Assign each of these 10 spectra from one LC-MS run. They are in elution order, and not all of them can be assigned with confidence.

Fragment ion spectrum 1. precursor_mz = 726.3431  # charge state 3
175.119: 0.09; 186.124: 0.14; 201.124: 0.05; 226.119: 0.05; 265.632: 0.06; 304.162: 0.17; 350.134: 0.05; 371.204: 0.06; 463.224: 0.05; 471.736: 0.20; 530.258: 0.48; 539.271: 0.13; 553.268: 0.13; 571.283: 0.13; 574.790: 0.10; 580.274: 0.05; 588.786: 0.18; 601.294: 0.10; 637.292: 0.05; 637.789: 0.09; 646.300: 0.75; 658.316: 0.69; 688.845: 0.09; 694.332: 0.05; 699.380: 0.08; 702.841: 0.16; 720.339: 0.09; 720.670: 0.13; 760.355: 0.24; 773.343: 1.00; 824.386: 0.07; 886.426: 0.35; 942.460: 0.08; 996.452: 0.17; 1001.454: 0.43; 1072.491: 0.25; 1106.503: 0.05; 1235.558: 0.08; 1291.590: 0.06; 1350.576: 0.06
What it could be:
#1 (+57.02)-KGQAEKQDYADIDGAPEER [70%]
Neutral mass: 2176.007 Da
Explained peaks: y1 175.119 | b1 186.124 | b2-NH3 226.119 | y4^2 265.632 | y2 304.162 | internal-DYA 350.134 | b3 371.204 | b8-NH3^2 463.224 | b8^2 471.736 | y4 530.258 | b9^2 553.268 | b5 571.283 | b10-NH3^2 580.274 | b10^2 588.786 | y5 601.294 | b11-H2O^2 637.292 | b11-NH3^2 637.789 | b11^2 646.300 | y6 658.316 | b12-NH3^2 694.332 | b6 699.380 | b12^2 702.841 | prec-H2O^3 720.339 | prec-NH3^3 720.670 | b13^2 760.355 | y7 773.343 | b15^2 824.386 | y8 886.426 | b8 942.460 | y18^2 996.452 | y9 1001.454 | y10 1072.491 | y11 1235.558 | b11 1291.590 | y12 1350.576

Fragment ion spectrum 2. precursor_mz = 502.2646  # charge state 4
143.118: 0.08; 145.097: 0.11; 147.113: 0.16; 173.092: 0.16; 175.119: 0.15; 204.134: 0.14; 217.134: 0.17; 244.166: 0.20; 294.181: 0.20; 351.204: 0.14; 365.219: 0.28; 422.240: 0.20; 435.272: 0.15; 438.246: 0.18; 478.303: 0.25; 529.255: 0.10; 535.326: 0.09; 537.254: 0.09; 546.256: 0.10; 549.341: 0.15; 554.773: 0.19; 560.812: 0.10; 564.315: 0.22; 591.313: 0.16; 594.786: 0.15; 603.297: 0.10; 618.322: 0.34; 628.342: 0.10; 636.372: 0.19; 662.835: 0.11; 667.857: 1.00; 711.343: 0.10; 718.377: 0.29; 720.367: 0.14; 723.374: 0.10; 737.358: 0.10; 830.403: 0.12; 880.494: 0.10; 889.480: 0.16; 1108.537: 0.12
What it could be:
#1 EAVRPSDDK(+57.02)APFSALAFK [25%]
#2 EAVRPSDD(+57.02)KAPFSALAFK [5%]
#3 (+57.02)-EAVRPSDDKAPFSALAFK [5%]
Localization is not certain.
Neutral mass: 2005.029 Da
Explained peaks, taking the likeliest candidate: y1 147.113 | a2 173.092 | y2 294.181 | y3 365.219 | b4-H2O 438.246 | y4 478.303 | y5 549.341 | b10-H2O^2 554.773 | b11-H2O^2 603.297 | y6 636.372 | b7-H2O 737.358 | y8 880.494 | b10-H2O 1108.537

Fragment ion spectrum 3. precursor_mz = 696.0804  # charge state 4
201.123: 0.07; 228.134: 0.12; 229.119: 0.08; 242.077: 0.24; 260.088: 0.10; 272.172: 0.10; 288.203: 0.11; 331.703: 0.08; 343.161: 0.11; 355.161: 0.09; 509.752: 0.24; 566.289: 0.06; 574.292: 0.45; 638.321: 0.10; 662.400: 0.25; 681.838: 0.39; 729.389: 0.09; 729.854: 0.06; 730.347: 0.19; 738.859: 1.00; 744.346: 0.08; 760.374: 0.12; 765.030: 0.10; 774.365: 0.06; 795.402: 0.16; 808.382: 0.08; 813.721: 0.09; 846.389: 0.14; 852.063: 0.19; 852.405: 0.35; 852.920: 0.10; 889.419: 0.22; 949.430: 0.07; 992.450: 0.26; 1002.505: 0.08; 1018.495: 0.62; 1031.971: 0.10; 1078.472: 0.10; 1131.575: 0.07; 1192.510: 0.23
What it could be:
#1 GGLDFTKDDENINSQPFQRW(+15.99)QNR [35%]
Neutral mass: 2780.292 Da
Explained peaks: internal-LD-CO 201.123 | b3 228.134 | internal-LD 229.119 | b4 343.161 | y8^2 574.292 | y9^2 638.321 | y10^2 681.838 | y11-H2O^2 729.854 | y11-NH3^2 730.347 | y11^2 738.859 | y12^2 795.402 | y19^3 813.721 | y20^3 852.063 | y20^3 iso1 852.405 | b9 949.430 | y16^2 1031.971 | b10 1078.472 | b11 1192.510

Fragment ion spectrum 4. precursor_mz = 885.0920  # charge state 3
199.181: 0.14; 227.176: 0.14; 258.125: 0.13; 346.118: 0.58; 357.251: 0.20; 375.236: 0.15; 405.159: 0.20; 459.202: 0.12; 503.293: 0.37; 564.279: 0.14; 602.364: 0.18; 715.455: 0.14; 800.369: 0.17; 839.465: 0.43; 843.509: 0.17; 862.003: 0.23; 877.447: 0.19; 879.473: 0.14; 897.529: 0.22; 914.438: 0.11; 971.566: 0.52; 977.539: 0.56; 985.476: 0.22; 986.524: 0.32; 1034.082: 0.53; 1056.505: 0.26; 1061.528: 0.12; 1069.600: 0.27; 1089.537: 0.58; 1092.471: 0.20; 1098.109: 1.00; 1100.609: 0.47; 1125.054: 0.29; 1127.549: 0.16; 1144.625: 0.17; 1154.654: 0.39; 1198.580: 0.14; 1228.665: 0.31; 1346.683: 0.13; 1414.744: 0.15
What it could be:
#1 AWM(+15.99)APADQPH(+57.02)ENFVFPEEVLPR [25%]
#2 AWM(+15.99)APADQPHE(+57.02)NFVFPEEVLPR [5%]
#3 AWM(+15.99)APAD(+57.02)QPHENFVFPEEVLPR [5%]
Localization is not certain.
Neutral mass: 2652.254 Da
Explained peaks, taking the likeliest candidate: b2 258.125 | b3 405.159 | y7 839.465 | y8 986.524 | y18^2 1089.537 | y19^2 1125.054 | y20^2 1198.580

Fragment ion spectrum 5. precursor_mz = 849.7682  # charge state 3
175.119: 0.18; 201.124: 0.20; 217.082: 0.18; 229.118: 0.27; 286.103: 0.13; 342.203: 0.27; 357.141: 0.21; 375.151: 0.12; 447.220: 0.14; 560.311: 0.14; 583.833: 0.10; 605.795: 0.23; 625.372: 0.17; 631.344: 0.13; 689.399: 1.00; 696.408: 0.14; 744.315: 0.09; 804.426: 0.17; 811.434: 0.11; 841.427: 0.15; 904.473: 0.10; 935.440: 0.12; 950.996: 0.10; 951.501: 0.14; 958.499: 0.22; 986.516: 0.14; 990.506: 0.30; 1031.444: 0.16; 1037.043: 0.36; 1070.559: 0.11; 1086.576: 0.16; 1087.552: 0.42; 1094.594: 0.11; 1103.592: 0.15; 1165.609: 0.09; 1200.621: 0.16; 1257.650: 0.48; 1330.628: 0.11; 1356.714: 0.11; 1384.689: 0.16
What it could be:
#1 TDSAVTAGVREDQIIWDPGLGFAK via the M+1 peak [99%]
Neutral mass: 2546.283 Da (M+1 peak)
Order taken from the database: T1-D2, S3-A4, G8-R10, E11-Q13, P18-K24
Explained peaks: y2-NH3 201.124 | b2 217.082 | b3-H2O 286.103 | b4-H2O 357.141 | b4 375.151 | y7 689.399 | y8 804.426 | y17^2 950.996 | y17^2 iso1 951.501 | b10 958.499 | y18^2 986.516 | y9 990.506 | y19^2 1037.043 | y20^2 1086.576 | y10 1103.592 | y22^2 1165.609 | b13 1330.628

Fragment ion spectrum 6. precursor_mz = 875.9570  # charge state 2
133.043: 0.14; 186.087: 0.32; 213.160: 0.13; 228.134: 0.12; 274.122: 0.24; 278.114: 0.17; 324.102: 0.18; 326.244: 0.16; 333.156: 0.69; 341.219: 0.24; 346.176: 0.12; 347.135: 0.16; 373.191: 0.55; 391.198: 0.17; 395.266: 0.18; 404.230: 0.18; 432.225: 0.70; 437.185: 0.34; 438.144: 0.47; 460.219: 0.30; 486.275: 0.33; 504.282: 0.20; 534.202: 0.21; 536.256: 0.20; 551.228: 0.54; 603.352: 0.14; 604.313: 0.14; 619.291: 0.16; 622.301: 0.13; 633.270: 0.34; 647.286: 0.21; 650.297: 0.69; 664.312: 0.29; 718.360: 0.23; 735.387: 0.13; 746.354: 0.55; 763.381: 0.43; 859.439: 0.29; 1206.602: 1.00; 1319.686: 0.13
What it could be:
#1 (+57.02)-AGFVIPVEISVYEDR [40%]
Neutral mass: 1749.899 Da
Explained peaks: b2 186.087 | b3 333.156 | a4 404.230 | b4 432.225 | y10 1206.602 | y11 1319.686

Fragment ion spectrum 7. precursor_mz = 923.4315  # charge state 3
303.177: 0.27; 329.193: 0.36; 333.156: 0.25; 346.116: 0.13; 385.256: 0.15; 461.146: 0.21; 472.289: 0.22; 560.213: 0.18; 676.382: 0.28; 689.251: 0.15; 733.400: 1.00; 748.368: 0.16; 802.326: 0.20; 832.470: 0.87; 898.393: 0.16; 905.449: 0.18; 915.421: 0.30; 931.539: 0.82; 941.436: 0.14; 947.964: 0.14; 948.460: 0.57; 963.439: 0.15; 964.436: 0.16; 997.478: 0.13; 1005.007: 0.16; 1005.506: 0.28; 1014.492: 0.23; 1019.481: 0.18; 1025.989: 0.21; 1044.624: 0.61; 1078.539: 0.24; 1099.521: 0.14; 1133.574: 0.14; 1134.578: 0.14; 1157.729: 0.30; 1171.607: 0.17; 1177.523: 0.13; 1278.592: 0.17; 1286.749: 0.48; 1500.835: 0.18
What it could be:
#1 NM(+15.99)ITGAAQM(+15.99)DGAILVC(+57.02)AATDGPMAQTK [10%]
#2 NMITGAAQM(+15.99)DGAILVC(+57.02)AATDGPM(+15.99)AQTK [10%]
#3 NM(+15.99)ITGAAQMDGAILVC(+57.02)AATDGPM(+15.99)AQTK [5%]
Localization is not certain.
Neutral mass: 2767.273 Da
Explained peaks, taking the likeliest candidate: y9 948.460 | y10 1019.481

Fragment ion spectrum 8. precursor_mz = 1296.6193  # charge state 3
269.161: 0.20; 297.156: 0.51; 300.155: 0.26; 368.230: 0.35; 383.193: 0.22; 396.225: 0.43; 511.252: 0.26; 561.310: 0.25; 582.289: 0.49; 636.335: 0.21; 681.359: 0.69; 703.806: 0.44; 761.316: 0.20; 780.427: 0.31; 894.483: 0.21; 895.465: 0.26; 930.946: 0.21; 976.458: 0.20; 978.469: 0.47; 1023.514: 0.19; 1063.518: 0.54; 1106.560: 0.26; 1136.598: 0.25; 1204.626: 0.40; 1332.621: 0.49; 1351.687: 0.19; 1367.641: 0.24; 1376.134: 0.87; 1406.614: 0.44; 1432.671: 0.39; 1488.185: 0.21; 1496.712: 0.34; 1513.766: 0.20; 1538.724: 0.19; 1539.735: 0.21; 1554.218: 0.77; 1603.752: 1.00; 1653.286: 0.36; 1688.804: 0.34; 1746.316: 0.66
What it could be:
#1 AGPAVDAVVDQISPYLEEGDLLIDGGNSDYHDTERR via the M+1 peak [90%]
Neutral mass: 3886.836 Da (M+1 peak)
Order taken from the database: A1-A4, P14-D20, G25-D29, Y30-D32, T33-R36
Explained peaks: a4 269.161 | b4 297.156 | a5 368.230 | internal-PAVD 383.193 | b5 396.225 | b6 511.252 | y4 561.310 | b7 582.289 | b8 681.359 | y12^2 703.806 | y13^2 761.316 | b9 780.427 | y16^2 930.946 | y7 976.458 | b11 1023.514 | b12 1136.598 | y23^2 1332.621 | y24^2 1376.134 | y12 1406.614 | y25^2 1432.671 | y26-NH3^2 1488.185 | y26^2 1496.712 | y27^2 1554.218 | y28^2 1603.752 | y29^2 1653.286 | y30^2 1688.804 | y31^2 1746.316

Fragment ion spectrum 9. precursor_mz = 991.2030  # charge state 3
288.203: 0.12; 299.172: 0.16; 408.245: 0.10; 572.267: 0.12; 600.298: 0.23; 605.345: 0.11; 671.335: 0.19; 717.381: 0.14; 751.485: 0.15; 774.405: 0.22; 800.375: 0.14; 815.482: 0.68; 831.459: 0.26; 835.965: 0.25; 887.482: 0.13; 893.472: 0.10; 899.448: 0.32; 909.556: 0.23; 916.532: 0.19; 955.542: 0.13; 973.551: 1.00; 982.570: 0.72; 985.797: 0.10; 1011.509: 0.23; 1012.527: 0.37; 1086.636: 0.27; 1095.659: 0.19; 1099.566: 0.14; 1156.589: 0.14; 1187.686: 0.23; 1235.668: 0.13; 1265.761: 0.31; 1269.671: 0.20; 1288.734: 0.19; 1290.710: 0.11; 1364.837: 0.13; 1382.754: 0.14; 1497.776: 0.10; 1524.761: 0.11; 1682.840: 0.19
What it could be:
#1 KEADQVEVLSGLLDGQTTLGTPIAM(+15.99)LVR via the M+1 peak [99%]
Neutral mass: 2970.587 Da (M+1 peak)
Order taken from the database: K1-Q5, G15-Q16, P22-I23, A24-R28
Explained peaks: y7^2 408.245 | b5 572.267 | y5 605.345 | b6 671.335 | y7-CH4SO 751.485 | b7 800.375 | y7 815.482 | b8 899.448 | y9-CH4SO 909.556 | y8 916.532 | y9-H2O 955.542 | y9 973.551 | b9 1012.527 | y10 1086.636 | b10 1099.566 | b11 1156.589 | y11 1187.686 | b12 1269.671 | y12 1288.734 | b13 1382.754 | b14 1497.776

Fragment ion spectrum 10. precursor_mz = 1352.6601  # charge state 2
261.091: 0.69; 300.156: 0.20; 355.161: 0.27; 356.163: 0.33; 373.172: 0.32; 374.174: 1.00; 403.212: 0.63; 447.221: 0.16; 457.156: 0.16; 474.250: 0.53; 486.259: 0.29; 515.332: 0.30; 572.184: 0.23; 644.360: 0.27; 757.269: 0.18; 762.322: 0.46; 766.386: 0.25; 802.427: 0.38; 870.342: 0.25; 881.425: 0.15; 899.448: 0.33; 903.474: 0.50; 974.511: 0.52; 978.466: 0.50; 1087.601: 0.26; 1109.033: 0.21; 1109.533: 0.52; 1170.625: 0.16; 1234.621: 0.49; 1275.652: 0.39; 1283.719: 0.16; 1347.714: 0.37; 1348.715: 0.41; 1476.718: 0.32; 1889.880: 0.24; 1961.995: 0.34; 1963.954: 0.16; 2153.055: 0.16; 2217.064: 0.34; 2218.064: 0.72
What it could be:
#1 EMLLPDDEDANIIM(+15.99)LATGTGIAPMR via the M+1 peak [98%]
Neutral mass: 2703.306 Da (M+1 peak)
Order taken from the database: E1-M2, P5-I12, G18-T19, G20-I21, P23-R25
Explained peaks: b2 261.091 | b3-H2O 356.163 | b3 374.174 | y3 403.212 | internal-PDDE 457.156 | y4 474.250 | internal-PDDED 572.184 | y6 644.360 | y8 802.427 | y9 903.474 | y10 974.511 | y11 1087.601 | y21^2 1109.033 | y21^2 iso1 1109.533 | y12-CH4SO 1170.625 | y12 1234.621 | y13-CH4SO 1283.719 | y13 1347.714 | y13 iso1 1348.715 | y21-CH4SO 2153.055 | y21 2217.064 | y21 iso1 2218.064

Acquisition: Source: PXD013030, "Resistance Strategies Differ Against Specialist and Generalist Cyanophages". Experimental condition: organism: Synechococcus; treatment: cyanophage infection. Cleavage enzyme: trypsin. The instrument in this experiment was Q Exactive; ions were fragmented by HCD.